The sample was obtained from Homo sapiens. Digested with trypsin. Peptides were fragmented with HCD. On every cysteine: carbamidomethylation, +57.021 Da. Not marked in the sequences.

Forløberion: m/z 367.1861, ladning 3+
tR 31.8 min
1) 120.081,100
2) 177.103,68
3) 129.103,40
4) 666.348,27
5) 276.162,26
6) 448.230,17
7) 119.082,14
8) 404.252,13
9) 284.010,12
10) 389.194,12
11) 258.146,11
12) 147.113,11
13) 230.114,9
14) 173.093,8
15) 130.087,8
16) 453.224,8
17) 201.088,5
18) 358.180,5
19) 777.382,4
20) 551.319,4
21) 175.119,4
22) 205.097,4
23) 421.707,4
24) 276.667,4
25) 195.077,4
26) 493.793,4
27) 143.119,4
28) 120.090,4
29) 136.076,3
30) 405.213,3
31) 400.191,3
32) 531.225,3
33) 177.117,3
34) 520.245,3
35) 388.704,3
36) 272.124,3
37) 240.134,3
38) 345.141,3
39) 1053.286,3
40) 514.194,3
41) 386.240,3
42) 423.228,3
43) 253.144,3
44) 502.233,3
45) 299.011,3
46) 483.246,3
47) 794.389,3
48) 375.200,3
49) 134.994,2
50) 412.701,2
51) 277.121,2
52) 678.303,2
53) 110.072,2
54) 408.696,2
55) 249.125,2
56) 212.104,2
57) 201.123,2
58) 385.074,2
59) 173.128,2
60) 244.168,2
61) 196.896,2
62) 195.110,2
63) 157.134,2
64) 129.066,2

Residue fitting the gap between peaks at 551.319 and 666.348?
Gap of 115.029 observed, consistent with residue mass 115.027 for aspartate (D).

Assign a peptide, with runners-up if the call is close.
GFTQDFKEK (secure, 99%)

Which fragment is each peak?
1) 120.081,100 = immonium F
2) 177.103,68 = a2
3) 129.103,40 = y1-H2O
4) 666.348,27 = y5
5) 276.162,26 = y4++
6) 448.230,17 = y7++
7) 119.082,14 = none
8) 404.252,13 = y3
9) 284.010,12 = none
10) 389.194,12 = y6-NH3++
11) 258.146,11 = y2-H2O
12) 147.113,11 = y1
13) 230.114,9 = internal-TQ
14) 173.093,8 = none
15) 130.087,8 = y1-NH3
16) 453.224,8 = none
17) 201.088,5 = none
18) 358.180,5 = none
19) 777.382,4 = y6-NH3
20) 551.319,4 = y4
21) 175.119,4 = none
22) 205.097,4 = b2
23) 421.707,4 = none
24) 276.667,4 = none
25) 195.077,4 = none
26) 493.793,4 = none
27) 143.119,4 = none
28) 120.090,4 = none
29) 136.076,3 = none
30) 405.213,3 = internal-FKE
31) 400.191,3 = none
32) 531.225,3 = b5-H2O
33) 177.117,3 = none
34) 520.245,3 = none
35) 388.704,3 = y6-H2O++
36) 272.124,3 = none
37) 240.134,3 = none
38) 345.141,3 = internal-TQD
39) 1053.286,3 = none
40) 514.194,3 = none
41) 386.240,3 = y3-H2O
42) 423.228,3 = none
43) 253.144,3 = none
44) 502.233,3 = none
45) 299.011,3 = none
46) 483.246,3 = none
47) 794.389,3 = none
48) 375.200,3 = none
49) 134.994,2 = none
50) 412.701,2 = b7++
51) 277.121,2 = none
52) 678.303,2 = none
53) 110.072,2 = none
54) 408.696,2 = none
55) 249.125,2 = internal-FT
56) 212.104,2 = internal-TQ-H2O
57) 201.123,2 = none
58) 385.074,2 = none
59) 173.128,2 = none
60) 244.168,2 = none
61) 196.896,2 = none
62) 195.110,2 = none
63) 157.134,2 = none
64) 129.066,2 = none

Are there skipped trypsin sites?
1; cleavage was missed after K7.

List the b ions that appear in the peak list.
b2 and b7.

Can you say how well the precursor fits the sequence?
Against the calculated m/z of 367.1855, the error is +1.7 ppm.